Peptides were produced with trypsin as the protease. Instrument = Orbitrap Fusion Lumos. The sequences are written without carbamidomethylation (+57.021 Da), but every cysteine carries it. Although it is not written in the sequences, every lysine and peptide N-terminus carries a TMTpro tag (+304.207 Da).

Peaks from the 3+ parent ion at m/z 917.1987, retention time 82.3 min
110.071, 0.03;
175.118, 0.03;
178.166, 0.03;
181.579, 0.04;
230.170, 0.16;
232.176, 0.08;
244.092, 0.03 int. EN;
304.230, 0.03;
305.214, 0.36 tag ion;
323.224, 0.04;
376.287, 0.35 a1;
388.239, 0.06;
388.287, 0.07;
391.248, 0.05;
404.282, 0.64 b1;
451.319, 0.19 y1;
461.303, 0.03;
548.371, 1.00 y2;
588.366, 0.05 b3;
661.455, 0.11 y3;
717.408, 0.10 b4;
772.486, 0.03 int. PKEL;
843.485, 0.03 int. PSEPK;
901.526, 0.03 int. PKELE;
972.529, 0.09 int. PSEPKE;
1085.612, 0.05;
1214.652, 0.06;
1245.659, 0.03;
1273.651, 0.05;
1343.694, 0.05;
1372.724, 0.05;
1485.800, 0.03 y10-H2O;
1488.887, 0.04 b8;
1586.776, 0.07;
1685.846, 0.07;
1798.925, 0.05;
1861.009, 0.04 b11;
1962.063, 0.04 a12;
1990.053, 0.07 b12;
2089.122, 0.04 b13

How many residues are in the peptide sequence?
It contains 16 residues.

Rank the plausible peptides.
VPSEPKELEENEVIPK
Reliability: 99%